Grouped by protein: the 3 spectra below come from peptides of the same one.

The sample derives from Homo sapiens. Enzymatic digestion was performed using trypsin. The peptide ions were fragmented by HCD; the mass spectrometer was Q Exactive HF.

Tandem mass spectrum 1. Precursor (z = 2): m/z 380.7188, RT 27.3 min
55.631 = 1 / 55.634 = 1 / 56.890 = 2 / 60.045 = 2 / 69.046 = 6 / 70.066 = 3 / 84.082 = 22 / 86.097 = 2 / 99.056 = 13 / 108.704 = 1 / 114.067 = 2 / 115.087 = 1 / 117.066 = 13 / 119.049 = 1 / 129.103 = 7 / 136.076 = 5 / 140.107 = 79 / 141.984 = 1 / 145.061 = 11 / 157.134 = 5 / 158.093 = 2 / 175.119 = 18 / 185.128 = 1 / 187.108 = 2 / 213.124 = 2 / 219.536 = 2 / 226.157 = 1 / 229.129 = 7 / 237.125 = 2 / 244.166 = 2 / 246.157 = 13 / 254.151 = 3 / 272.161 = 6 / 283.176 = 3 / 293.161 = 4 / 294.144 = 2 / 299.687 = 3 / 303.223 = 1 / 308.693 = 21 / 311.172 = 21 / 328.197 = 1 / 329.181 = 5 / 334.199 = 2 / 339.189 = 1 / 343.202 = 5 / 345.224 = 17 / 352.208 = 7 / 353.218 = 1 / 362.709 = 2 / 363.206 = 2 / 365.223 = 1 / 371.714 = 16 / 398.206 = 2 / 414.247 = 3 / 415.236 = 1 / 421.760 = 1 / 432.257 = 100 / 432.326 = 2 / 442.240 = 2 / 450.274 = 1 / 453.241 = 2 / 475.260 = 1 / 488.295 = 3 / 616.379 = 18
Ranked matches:
1. GSK[Propionyl]SVAR (confidence 90%)
Annotation: 60.045 is imm S | 117.066 is a2 | 145.061 is b2 | 158.093 is y1-NH3 | 175.119 is y1 | 187.108 is int SV | 229.129 is y2-NH3 | 244.166 is int SK[Propionyl]-CO | 246.157 is y2 | 254.151 is int SK[Propionyl]-H2O | 272.161 is int SK[Propionyl] | 299.687 is y5-H2O++ | 308.693 is y5++ | 311.172 is b3-H2O | 328.197 is y3-NH3 | 329.181 is b3 | 343.202 is y6-H2O++ | 345.224 is y3 | 352.208 is y6++ | 371.714 is p-H2O++ | 398.206 is b4-H2O | 414.247 is y4-H2O | 432.257 is y4 | 616.379 is y5

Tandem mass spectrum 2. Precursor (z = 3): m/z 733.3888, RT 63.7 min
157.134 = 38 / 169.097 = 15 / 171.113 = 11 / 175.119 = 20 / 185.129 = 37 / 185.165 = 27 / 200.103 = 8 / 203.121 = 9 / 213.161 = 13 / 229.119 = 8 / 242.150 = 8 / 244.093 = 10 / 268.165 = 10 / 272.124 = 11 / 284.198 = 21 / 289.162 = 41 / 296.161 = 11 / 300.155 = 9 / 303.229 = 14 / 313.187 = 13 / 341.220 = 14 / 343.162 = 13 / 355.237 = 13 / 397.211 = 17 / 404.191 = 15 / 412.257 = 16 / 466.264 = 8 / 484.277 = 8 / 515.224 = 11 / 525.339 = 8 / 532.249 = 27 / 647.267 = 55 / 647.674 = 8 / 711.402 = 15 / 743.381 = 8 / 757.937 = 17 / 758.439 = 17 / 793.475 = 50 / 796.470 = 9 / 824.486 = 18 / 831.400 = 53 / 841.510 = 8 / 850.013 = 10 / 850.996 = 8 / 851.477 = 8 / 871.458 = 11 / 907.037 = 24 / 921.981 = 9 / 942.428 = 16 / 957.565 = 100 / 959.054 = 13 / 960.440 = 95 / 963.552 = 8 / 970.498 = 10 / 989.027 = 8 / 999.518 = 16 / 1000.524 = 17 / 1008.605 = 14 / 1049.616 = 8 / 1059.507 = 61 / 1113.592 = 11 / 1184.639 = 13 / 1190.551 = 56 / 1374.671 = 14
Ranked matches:
1. VLQALEGLK[Propionyl]MVEK[Propionyl]DQDGGR (confidence 90%)
Annotation: 157.134 is int AL-CO | 171.113 is int GL | 175.119 is y1 | 185.129 is int AL | 185.165 is a2 | 200.103 is int QA | 213.161 is b2 | 229.119 is int VE | 242.150 is int LQ | 244.093 is int DQ | 289.162 is y3 | 300.155 is int K[Propionyl]D | 313.187 is int LQA | 341.220 is b3 | 355.237 is int GLK[Propionyl] | 404.191 is y4 | 412.257 is b4 | 484.277 is int EGLK[Propionyl] | 515.224 is y5-NH3 | 525.339 is b5 | 532.249 is y5 | 647.267 is y6 | 711.402 is b7 | 824.486 is b8 | 831.400 is y7 | 942.428 is y8-H2O | 960.440 is y8 | 1008.605 is b9 | 1059.507 is y9 | 1190.551 is y10 | 1374.671 is y11

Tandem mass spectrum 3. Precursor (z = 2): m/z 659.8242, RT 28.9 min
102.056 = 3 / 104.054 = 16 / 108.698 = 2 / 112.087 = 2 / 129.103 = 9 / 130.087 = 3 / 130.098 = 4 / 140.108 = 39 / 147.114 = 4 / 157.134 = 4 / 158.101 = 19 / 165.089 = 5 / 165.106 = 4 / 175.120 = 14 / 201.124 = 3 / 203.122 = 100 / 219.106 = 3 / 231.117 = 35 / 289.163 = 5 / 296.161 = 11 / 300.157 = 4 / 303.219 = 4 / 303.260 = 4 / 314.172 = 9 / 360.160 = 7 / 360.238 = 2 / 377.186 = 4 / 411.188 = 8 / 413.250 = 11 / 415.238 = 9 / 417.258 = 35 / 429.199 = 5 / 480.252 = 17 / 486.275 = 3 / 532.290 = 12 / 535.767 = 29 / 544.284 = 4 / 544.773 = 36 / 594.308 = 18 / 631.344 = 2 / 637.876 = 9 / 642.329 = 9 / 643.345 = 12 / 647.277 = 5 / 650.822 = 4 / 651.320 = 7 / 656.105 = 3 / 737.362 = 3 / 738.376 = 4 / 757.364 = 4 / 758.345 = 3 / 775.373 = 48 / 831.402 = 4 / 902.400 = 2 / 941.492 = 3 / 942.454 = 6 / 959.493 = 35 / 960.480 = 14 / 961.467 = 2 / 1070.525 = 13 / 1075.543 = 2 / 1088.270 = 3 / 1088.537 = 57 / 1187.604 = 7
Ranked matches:
1. MVEK[Propionyl]DQDGGRK (confidence 90%)
Annotation: 102.056 is imm E | 104.054 is imm M | 112.087 is imm R-NH3 | 129.103 is y1-H2O | 130.087 is y1-NH3 | 147.114 is y1 | 203.122 is a2 | 231.117 is b2 | 296.161 is int EK[Propionyl]-H2O | 300.157 is int K[Propionyl]D | 303.219 is y2 | 314.172 is int EK[Propionyl] | 360.160 is b3 | 360.238 is y3 | 411.188 is int EK[Propionyl]D-H2O | 417.258 is y4 | 429.199 is int EK[Propionyl]D | 480.252 is y8++ | 532.290 is y5 | 535.767 is y9-H2O++ | 544.284 is b4 | 544.773 is y9++ | 594.308 is y10++ | 642.329 is y6-H2O | 650.822 is p-H2O++ | 651.320 is p-NH3++ | 757.364 is y7-H2O | 758.345 is y7-NH3 | 775.373 is y7 | 902.400 is b7 | 941.492 is y8-H2O | 959.493 is y8 | 1070.525 is y9-H2O | 1088.537 is y9 | 1187.604 is y10

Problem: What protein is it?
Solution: Small ribosomal subunit protein eS19 (RPS19, P39019).

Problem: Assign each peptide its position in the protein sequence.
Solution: GSKSVAR (95-101), VLQALEGLKMVEKDQDGGR (103-121), MVEKDQDGGRK (112-122).

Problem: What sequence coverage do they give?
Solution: Coverage = 27/145 residues = 19%.